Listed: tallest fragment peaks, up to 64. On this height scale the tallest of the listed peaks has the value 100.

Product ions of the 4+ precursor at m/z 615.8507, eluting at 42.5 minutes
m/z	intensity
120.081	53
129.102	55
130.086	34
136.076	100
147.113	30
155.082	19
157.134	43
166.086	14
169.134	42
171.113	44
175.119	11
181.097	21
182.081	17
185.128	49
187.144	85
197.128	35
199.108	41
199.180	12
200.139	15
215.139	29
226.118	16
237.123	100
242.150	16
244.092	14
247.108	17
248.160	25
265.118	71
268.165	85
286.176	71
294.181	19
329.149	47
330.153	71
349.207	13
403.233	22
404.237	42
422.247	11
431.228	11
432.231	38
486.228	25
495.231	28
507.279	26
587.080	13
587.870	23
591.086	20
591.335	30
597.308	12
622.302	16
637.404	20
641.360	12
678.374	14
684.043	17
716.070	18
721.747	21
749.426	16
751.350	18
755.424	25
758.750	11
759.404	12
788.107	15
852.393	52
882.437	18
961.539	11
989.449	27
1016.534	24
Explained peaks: 129.102 y1-H2O; 130.086 y1-NH3; 147.113 y1; 169.134 a2; 197.128 b2; 248.160 y2; 268.165 int. PGL; 349.207 y3; 486.228 y9-H2O^2; 495.231 y9^2; 507.279 y5; 587.870 b11^2; 591.086 y22^4; 591.335 y22^4 M+1; 622.302 y6; 637.404 b12^2; 641.360 y18^3; 684.043 y19^3; 721.747 y20^3; 751.350 y7; 755.424 y21^3; 852.393 y8; 961.539 y18^2; 989.449 y9
Best candidate: VPTLQVLRPGLVVVHTEDGTTTK
Reliability: 0.99
Also possible: -
Modified residues: none
Elemental formula: C109H186N30O34
Mass error: -0.4 ppm
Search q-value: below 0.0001
Termini: one end was not made by the enzyme
Order taken from the database: V6-L11, G19-T20

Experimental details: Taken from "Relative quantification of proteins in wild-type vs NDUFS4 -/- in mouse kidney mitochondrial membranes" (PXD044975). Sample source (organism): Mus musculus. The sample: material: kidney mitochondrial membranes; genotype: wild type; health: healthy; time: age 4-5 weeks. enzyme=trypsin. MS instrument: Q Exactive HF | fragmentation: HCD.